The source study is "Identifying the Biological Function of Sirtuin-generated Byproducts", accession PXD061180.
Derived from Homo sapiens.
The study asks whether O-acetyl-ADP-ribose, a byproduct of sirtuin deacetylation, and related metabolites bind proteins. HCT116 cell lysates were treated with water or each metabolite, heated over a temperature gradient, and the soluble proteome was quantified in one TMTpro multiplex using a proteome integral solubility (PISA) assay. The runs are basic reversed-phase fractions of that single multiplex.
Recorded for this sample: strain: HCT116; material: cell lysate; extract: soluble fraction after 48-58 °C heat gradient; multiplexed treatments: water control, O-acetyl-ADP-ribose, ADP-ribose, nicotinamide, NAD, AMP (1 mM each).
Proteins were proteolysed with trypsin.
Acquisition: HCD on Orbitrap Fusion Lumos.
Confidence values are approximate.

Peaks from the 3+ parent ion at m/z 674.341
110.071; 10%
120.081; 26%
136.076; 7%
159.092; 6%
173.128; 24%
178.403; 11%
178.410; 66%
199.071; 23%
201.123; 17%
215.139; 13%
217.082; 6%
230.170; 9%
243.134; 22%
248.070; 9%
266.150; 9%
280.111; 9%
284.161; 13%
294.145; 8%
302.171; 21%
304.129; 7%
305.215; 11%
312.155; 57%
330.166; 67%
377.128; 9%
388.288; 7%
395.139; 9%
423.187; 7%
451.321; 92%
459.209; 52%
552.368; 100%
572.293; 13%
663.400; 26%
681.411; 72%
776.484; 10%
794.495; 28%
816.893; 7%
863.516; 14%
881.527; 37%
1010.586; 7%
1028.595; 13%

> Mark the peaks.
y1 +K[TMTpro] at 451.32, y2 +T at 552.37, y3 +E at 681.41, y4 +L at 794.50, y5 +S at 881.53, y6 +F at 1028.60, b2 +[Acetyl]-SS at 217.08, b3 +L at 330.17, b4 +E at 459.21, b5 +I at 572.29, y3-18 at 663.40, y4-18 at 776.48, y5-18 at 863.52, y6-18 at 1010.59, b2-18 at 199.07, b3-18 at 312.16, a3 at 302.17, int(SL-28) at 173.13, int(SL) at 201.12, int(LE-28) at 215.14, int(LE) at 243.13, int(SC[Carbamidomethyl]) at 248.07, int(SC[Carbamidomethyl]F-18) at 377.13, int(SC[Carbamidomethyl]F) at 395.14, imm(F) at 120.08, tag ion at 305.22

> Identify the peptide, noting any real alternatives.
* [Acetyl]-SSLEISSSC[Carbamidomethyl]FSLETK[TMTpro]	99%

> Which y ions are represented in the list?
y1, y2, y3, y4, y5 and y6.

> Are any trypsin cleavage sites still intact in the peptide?
No.